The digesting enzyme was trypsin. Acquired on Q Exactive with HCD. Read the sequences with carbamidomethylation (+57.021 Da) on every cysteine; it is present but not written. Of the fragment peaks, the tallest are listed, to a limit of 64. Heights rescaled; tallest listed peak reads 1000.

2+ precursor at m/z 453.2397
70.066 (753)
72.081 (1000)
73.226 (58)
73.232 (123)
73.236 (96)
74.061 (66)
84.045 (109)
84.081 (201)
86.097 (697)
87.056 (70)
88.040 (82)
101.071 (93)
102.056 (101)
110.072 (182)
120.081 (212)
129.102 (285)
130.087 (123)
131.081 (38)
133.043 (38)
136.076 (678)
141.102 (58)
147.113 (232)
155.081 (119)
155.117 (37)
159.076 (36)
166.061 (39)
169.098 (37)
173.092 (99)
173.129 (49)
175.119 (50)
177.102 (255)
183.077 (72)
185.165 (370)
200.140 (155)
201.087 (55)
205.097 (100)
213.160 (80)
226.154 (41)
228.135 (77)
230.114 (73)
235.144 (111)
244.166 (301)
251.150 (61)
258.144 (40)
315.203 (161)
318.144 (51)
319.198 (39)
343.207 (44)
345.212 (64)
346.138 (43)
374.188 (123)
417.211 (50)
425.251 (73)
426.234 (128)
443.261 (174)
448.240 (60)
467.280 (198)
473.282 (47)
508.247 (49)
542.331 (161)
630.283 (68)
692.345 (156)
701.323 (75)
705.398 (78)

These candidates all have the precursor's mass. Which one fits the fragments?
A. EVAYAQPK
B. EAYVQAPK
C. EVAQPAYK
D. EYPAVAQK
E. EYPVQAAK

B fits best. Totals of matched b and y ions: 3 for A, 7 for B, 1 for C, 1 for D and 1 for E.

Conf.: confident
Annotated peaks:
147.11 → y_1
244.17 → y_2
315.20 → y_3
443.26 → y_4
542.33 → y_5
705.40 → y_6
201.09 → b_2
129.10 → y_1-H2O
130.09 → y_1-NH3
226.15 → y_2-H2O
425.25 → y_4-H2O
426.23 → y_4-NH3
183.08 → b_2-H2O
346.14 → b_3-H2O
102.06 → a_1
173.09 → a_2
141.10 → internal AP-CO
169.10 → internal AP
200.14 → internal VQ-CO
228.14 → internal VQ
70.07 → immonium P
72.08 → immonium V
84.05 → immonium E-H2O
84.08 → immonium K-NH3
101.07 → immonium Q
136.08 → immonium Y